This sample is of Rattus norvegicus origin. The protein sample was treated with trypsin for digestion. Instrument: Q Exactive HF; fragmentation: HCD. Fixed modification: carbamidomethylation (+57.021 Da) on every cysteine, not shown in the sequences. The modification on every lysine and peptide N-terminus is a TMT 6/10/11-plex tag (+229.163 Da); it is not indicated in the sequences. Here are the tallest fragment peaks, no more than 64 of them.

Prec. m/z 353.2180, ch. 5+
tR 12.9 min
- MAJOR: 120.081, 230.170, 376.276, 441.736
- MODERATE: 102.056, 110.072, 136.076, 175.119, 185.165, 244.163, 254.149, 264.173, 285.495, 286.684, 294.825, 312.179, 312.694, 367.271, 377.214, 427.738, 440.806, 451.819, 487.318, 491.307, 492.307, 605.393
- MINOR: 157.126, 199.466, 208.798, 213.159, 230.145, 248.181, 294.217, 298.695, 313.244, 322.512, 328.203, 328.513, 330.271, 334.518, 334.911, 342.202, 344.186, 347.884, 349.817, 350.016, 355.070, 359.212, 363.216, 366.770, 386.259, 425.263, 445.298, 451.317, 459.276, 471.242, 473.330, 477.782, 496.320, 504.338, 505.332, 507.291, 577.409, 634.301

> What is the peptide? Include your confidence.
- TRHEEFKK (confident, 99%)

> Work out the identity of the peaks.
376.28  y1 +K
367.27  y2 2+ +K
440.81  y3 2+ +F
505.33  y4 2+ +E
487.32  b2 +TR
244.16  b2 2+
312.69  b3 2+ +H
208.80  b3 3+
377.21  b4 2+ +E
441.74  b5 2+ +E
294.83  b5 3+
496.32  y4-H2O 2+
102.06  imm E
110.07  imm H
120.08  imm F
230.17  tag ion

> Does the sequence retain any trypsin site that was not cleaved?
2; cleavage was missed after R2 and K7.

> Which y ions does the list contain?
y1, y2, y3 and y4.